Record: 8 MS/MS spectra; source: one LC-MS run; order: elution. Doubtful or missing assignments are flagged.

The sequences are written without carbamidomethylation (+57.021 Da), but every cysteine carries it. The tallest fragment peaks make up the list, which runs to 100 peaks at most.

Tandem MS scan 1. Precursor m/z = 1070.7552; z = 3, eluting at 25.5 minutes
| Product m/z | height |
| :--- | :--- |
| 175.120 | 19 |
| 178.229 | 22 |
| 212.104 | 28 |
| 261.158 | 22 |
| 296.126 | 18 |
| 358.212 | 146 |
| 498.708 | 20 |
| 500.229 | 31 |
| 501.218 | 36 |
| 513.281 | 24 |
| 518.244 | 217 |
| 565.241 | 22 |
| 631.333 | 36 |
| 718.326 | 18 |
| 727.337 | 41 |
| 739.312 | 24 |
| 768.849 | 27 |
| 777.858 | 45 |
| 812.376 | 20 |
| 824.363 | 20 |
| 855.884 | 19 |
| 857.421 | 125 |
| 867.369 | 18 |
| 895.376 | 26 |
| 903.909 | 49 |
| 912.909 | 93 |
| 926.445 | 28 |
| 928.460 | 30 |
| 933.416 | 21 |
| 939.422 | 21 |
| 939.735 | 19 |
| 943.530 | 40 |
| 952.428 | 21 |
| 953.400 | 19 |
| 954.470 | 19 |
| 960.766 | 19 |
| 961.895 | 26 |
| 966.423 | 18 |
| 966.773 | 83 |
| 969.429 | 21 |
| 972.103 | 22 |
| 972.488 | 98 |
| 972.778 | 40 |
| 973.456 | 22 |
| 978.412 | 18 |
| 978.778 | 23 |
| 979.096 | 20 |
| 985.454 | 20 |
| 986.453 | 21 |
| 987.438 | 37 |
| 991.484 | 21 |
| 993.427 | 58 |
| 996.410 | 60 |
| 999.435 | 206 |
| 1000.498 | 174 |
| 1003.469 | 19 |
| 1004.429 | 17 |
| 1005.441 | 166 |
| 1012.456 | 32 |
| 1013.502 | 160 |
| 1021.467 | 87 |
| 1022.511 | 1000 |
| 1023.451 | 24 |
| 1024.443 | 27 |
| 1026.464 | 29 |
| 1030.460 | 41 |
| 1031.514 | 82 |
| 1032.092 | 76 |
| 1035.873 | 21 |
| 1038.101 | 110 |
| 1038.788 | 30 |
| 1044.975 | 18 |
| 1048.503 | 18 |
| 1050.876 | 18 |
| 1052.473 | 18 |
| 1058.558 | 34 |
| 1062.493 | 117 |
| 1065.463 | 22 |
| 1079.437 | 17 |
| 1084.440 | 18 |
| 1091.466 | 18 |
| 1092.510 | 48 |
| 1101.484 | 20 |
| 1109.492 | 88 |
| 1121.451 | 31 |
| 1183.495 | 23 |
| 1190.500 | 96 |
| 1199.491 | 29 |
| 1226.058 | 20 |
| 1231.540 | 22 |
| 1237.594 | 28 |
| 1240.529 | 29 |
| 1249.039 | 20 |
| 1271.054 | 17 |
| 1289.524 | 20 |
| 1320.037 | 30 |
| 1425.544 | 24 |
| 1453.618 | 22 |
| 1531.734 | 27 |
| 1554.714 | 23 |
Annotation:
261.158: y2
296.126: b3-H2O
358.212: y3
498.708: b10++
500.229: y4-H2O
501.218: y4-NH3
518.244: y4
565.241: b6
631.333: y5
718.326: b14-H2O++
727.337: b14++
739.312: b8
768.849: b15-H2O++
777.858: b15++
812.376: b16-H3PO4++
855.884: b17-H3PO4++
857.421: y7
867.369: b9
912.909: b18-H3PO4++
926.445: y8-H3PO4
961.895: b18++
996.410: b10
1038.101: precursor-H3PO4+++
1109.492: b11
1190.500: y10-H3PO4
1237.594: b12
1554.714: b15
First choice: TPDGGHSSQEIKSETS[Phospho]SNPS[Phospho]S[Phospho]PEICPNK, 70%; else TPDGGHSSQEIKSETSS[Phospho]NPS[Phospho]S[Phospho]PEICPNK, 25%
Positional isomers that this scan does not fully resolve.

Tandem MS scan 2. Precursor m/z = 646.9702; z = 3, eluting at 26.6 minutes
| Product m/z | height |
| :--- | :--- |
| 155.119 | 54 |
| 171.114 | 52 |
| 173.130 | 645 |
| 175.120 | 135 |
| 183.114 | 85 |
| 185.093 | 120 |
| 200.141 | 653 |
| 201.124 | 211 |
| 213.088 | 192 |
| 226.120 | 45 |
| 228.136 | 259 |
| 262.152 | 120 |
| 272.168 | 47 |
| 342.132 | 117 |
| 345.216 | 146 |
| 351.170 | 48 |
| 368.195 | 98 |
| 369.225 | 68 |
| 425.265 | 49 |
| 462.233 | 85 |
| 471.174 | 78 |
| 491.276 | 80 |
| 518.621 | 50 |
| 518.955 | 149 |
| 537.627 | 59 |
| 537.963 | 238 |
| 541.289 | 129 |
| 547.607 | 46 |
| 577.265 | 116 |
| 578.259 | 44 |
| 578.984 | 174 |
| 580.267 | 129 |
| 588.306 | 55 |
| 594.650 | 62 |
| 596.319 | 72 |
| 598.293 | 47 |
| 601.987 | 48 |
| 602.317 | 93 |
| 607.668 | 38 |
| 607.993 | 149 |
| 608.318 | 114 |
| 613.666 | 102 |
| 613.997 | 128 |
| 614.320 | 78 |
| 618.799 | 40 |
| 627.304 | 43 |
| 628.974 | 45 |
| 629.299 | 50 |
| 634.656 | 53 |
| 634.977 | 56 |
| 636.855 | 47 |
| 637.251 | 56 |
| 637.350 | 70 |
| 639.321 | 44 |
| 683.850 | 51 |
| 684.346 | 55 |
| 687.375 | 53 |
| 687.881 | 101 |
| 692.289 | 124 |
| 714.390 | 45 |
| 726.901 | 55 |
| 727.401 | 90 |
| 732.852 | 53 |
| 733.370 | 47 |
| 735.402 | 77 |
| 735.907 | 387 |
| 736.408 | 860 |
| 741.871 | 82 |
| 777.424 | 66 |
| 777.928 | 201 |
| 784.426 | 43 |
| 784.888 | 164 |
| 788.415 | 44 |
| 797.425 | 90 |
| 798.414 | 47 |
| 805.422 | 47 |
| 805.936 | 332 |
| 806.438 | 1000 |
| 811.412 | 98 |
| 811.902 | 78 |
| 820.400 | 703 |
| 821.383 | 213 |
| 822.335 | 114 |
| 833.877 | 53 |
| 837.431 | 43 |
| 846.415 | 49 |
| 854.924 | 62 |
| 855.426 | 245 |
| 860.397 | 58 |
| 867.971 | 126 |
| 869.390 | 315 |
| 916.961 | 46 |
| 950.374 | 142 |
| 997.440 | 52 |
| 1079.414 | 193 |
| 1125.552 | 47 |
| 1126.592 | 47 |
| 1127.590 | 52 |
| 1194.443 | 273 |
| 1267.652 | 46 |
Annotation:
173.130: a2
175.120: y1
183.114: b2-H2O
201.124: b2
425.265: y3
627.304: y10-H3PO4++
683.850: y11-H3PO4++
684.346: y11-H3PO4++ M+1
784.888: y13-H3PO4++
820.400: y14-H3PO4++
833.877: y13++
837.431: y7-H3PO4
869.390: y14++
1125.552: y9-H3PO4
First choice: TVASDLQKCDS[Phospho]VEHLR isolated at M+1, 75%

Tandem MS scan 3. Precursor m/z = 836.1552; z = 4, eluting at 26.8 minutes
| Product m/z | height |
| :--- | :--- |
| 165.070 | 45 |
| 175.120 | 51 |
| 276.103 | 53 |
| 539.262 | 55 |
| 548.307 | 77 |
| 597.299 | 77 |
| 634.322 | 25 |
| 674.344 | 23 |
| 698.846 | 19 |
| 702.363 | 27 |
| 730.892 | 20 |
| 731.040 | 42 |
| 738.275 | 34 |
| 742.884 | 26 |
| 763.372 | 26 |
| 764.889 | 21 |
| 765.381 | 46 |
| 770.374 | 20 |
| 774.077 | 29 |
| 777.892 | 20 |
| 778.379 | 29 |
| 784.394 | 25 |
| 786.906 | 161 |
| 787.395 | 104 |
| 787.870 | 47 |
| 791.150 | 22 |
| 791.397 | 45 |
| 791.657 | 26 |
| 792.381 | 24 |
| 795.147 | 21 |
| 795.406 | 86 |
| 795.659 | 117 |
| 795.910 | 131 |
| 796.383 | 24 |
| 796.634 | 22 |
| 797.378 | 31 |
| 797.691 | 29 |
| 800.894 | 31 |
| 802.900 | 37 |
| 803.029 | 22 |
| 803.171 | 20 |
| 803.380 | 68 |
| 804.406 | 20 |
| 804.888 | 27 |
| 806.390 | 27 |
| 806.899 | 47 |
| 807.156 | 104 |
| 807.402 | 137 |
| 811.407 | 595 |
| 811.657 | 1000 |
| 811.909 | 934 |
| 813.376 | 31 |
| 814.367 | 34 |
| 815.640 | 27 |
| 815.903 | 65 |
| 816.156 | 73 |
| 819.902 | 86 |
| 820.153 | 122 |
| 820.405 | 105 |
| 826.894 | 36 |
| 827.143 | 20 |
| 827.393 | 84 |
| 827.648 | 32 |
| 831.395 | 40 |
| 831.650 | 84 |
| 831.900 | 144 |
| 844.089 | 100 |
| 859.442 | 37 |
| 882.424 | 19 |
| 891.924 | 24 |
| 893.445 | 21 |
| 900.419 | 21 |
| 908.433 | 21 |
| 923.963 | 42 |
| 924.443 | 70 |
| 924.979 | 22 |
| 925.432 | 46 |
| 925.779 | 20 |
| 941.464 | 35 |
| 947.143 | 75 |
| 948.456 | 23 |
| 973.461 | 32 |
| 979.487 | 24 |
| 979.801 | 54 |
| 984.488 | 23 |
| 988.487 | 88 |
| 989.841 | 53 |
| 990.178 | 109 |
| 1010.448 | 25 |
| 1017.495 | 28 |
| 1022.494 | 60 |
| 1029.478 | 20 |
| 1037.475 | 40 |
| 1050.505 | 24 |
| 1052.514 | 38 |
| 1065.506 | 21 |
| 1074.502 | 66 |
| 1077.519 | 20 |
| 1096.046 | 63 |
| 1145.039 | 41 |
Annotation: -
First choice: no peptide assigned

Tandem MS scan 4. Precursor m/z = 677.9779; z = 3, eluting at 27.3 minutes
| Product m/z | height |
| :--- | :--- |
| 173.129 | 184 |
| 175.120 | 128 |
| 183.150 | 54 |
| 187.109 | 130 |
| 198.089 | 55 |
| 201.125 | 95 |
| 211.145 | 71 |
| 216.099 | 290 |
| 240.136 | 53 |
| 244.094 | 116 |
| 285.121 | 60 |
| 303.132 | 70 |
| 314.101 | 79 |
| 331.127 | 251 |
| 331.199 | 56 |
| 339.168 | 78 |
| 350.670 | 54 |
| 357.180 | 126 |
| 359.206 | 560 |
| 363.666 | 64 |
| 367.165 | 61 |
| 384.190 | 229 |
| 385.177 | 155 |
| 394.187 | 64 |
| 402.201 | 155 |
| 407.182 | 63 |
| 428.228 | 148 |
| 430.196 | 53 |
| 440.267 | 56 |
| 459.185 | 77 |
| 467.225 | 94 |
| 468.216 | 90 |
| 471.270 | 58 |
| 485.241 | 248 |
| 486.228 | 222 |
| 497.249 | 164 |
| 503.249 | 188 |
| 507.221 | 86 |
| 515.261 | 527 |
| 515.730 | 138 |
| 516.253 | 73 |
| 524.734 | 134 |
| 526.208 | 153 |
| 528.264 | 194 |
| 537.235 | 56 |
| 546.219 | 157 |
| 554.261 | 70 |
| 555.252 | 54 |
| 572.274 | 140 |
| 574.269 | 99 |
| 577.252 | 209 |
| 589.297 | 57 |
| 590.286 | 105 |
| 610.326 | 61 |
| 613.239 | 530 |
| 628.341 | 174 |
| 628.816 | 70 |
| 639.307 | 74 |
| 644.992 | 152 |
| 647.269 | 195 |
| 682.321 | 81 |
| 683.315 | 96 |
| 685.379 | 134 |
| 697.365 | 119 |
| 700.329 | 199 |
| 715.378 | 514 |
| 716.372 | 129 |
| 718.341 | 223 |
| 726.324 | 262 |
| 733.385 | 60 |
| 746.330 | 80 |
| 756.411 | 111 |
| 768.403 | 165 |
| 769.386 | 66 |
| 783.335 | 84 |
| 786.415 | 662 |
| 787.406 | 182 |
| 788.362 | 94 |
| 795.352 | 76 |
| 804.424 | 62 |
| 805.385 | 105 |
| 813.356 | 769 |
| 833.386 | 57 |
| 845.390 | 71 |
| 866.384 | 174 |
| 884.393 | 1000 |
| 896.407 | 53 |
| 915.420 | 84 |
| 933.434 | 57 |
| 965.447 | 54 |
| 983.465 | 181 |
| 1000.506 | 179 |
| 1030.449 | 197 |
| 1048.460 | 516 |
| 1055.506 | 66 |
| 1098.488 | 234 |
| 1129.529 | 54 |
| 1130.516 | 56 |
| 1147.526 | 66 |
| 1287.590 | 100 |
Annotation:
173.129: int. VT-CO
175.120: y1
187.109: int. SV
198.089: b2-H2O
201.125: int. VT
216.099: b2
244.094: int. QD
285.121: b3-H2O
303.132: b3
331.127: int. SQD
359.206: y3
363.666: y6++
384.190: b4-H2O
385.177: b4-NH3
402.201: b4
407.182: y7++
428.228: y4-H3PO4
430.196: int. SQDV
459.185: int. QSQD
485.241: b5-H2O
486.228: b5-NH3
503.249: b5
515.261: y5-H3PO4
526.208: y4
572.274: b6-H2O
590.286: b6
613.239: y5
628.341: y6-H3PO4
700.329: b7-H2O
715.378: y7-H3PO4
718.341: b7
726.324: y6
786.415: y8-H3PO4
795.352: y7-H2O
813.356: y7
866.384: y8-H2O
884.393: y8
915.420: b9-H2O
933.434: b9
965.447: y9-H2O
983.465: y9
1000.506: y10-H3PO4
1030.449: b10-H2O
1048.460: b10
1098.488: y10
1129.529: b11-H2O
1147.526: b11
1287.590: b13-H2O
First choice: QSSVTSQSQDVASLSS[Phospho]PSR isolated at M+1, 98%
PTMs: phosphorylation on S16; Molecular formula: C77H132N25O37P; Residues the ladder does not order: Q1-S2, S8-Q9, P17-S18

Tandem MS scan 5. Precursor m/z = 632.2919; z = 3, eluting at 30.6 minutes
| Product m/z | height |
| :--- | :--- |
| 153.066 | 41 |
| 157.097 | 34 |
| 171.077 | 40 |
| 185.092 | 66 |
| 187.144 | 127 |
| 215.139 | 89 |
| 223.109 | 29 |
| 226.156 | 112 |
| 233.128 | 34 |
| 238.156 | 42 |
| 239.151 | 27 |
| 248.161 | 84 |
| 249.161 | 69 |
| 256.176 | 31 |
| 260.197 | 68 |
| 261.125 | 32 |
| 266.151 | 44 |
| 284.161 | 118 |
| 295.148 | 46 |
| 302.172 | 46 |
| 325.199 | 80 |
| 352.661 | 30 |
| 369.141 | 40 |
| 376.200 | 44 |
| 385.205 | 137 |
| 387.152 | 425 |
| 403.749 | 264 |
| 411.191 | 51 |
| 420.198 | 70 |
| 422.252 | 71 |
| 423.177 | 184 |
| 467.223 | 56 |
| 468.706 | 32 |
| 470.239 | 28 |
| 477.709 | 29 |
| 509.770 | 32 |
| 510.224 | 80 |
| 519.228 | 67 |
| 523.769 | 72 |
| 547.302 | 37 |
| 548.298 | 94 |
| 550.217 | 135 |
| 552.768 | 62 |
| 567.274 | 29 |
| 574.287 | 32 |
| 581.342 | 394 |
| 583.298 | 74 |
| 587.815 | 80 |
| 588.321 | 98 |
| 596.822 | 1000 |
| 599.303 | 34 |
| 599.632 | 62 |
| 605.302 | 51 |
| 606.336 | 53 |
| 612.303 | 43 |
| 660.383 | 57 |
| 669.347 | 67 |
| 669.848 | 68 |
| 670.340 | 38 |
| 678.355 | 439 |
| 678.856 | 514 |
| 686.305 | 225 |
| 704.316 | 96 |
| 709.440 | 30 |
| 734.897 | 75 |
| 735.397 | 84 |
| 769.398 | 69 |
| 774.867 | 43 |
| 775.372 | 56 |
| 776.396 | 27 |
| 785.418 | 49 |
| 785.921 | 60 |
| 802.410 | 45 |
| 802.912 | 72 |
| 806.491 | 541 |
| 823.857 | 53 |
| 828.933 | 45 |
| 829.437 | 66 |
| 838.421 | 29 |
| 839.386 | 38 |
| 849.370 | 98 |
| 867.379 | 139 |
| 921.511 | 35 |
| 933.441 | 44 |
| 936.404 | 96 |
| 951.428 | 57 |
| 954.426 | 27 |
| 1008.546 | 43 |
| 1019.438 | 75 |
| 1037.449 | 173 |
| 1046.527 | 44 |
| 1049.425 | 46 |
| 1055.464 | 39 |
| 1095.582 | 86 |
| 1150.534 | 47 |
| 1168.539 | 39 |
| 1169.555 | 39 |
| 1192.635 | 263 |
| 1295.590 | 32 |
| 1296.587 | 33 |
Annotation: -
First choice: no confident match

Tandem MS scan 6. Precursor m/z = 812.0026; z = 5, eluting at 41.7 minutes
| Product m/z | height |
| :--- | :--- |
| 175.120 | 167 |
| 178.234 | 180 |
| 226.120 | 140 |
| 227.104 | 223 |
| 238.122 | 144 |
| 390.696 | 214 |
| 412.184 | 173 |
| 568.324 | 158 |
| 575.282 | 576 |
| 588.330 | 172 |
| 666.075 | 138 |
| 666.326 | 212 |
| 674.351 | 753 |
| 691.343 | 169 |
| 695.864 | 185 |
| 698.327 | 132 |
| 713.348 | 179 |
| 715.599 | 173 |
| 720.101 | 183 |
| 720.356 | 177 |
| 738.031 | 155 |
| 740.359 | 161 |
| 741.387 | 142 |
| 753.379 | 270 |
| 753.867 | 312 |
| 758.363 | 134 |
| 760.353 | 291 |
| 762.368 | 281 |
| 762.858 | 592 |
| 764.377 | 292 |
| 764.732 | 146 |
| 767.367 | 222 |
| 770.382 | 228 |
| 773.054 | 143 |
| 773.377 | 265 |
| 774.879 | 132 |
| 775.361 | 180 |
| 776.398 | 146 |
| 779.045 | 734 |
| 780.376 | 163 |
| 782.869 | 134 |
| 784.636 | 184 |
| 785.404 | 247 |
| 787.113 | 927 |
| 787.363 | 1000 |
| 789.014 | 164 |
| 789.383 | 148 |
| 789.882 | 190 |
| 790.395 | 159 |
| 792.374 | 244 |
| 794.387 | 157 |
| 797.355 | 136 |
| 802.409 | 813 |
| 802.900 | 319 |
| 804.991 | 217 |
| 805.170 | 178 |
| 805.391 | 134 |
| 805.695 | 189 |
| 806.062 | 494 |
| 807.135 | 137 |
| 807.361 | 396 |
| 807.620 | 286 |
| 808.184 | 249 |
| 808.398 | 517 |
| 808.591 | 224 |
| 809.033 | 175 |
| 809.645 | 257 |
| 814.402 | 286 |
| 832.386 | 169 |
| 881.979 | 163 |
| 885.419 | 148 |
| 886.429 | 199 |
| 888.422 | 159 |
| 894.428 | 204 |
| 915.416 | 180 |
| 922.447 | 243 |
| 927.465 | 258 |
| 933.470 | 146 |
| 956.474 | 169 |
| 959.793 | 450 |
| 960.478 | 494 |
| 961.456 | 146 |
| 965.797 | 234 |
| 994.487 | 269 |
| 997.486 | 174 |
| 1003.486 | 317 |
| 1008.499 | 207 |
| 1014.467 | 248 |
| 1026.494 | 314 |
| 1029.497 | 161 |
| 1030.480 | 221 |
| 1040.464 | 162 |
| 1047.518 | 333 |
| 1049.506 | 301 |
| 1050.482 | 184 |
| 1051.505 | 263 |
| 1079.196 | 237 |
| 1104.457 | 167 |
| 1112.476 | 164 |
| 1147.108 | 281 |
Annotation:
175.120: y1
226.120: int. PAG
575.282: y5
674.351: y6
713.348: b21+++
785.404: b9
802.409: y7
886.429: y8-NH3
960.478: y9
1003.486: b20-H2O++
1008.499: b12-H3PO4
1029.497: y10-H2O
1030.480: y10-NH3
1047.518: y10
First choice: GGTPAGSTRGS[Phospho]PTRPNPPVRNLHQSGFSLSGTQVDEGVR isolated at M+2, 40%; else GGT[Phospho]PAGSTRGSPTRPNPPVRNLHQSGFSLSGTQVDEGVR isolated at M+2, 10%
Positional isomers that this scan does not fully resolve.

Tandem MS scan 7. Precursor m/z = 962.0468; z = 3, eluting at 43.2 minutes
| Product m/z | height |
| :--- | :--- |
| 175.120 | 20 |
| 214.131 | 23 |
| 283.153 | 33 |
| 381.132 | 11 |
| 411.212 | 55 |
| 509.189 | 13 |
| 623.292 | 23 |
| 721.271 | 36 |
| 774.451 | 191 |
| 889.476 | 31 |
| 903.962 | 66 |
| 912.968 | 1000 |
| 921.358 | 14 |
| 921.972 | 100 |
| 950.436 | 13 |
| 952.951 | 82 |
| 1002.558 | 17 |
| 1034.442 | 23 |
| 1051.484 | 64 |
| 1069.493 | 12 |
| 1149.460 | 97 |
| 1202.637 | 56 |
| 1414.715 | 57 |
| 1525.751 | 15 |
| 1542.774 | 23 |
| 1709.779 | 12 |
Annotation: -
First choice: none found

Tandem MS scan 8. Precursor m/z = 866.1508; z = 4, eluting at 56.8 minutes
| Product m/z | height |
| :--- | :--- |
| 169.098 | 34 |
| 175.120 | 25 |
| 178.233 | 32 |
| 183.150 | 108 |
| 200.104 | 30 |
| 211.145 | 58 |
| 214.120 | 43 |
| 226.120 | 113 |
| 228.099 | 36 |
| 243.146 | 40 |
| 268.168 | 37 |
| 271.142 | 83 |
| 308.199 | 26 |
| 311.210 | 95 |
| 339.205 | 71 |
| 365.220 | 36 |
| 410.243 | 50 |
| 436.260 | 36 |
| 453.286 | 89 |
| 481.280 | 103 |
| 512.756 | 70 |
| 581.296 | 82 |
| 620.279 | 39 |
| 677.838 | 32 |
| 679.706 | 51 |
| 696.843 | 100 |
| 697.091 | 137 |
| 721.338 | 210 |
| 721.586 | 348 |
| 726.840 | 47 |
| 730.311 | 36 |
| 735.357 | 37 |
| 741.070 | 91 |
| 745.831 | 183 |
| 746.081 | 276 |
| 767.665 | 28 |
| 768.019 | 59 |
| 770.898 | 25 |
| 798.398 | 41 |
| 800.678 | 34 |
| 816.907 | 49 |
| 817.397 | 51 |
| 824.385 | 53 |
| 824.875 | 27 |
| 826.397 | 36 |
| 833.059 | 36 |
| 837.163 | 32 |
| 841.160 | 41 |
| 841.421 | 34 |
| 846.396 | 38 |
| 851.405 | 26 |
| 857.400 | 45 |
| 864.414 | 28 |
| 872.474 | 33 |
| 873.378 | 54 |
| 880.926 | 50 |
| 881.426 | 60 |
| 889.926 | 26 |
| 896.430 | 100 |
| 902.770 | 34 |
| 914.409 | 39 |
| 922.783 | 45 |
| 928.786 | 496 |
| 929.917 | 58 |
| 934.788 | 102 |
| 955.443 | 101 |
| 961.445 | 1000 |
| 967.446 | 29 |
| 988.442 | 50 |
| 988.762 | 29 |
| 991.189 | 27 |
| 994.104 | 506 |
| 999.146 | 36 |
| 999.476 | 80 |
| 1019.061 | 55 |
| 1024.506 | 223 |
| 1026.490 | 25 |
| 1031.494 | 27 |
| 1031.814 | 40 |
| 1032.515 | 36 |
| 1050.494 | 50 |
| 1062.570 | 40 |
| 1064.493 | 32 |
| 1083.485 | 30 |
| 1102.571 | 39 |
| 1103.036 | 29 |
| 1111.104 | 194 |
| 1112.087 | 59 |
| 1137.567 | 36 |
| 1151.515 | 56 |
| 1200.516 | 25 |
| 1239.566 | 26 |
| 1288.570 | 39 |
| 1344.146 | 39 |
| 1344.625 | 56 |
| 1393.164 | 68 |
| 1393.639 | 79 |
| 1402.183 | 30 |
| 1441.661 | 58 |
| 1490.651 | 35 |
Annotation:
175.120: y1
200.104: int. AAG
214.120: b3
226.120: int. AGP
243.146: a4
268.168: int. GPL
271.142: b4
308.199: int. PLP
339.205: int. AGPL
365.220: int. GPLP
453.286: a6
481.280: b6
512.756: y8++
581.296: int. PPISAD
721.338: y11++
800.678: y19+++
994.104: y25+++
1024.506: y8
1151.515: y19-H3PO4++
1200.516: y19++
1344.625: y23-H3PO4++
1441.661: y11
1490.651: y25++
First choice: AAAGPLPPISADTRDQFGS[Phospho]SHS[Phospho]LPEVQQHMR isolated at M+1, 20%; else AAAGPLPPISADTRDQFGS[Phospho]S[Phospho]HSLPEVQQHMR isolated at M+1, 15%; else AAAGPLPPISADTRDQFGSS[Phospho]HS[Phospho]LPEVQQHMR isolated at M+1, 15%; else AAAGPLPPISADT[Phospho]RDQFGSSHS[Phospho]LPEVQQHMR isolated at M+1, 10%
Positional isomers that this scan does not fully resolve.

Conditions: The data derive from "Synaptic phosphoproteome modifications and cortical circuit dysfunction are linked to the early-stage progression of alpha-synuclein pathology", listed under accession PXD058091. Biological source: Mus musculus. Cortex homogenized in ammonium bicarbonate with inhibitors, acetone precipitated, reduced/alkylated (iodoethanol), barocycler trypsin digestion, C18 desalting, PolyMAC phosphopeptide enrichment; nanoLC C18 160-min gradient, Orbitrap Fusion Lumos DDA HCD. Sample details: strain: C57; material: sensorimotor cortex homogenate; treatment: alpha-synuclein preformed fibrils; time: 3 months post-injection; extract: phosphopeptide enrichment (PolyMAC). Digestion: trypsin. Spectra from Orbitrap Fusion Lumos, fragmentation method HCD.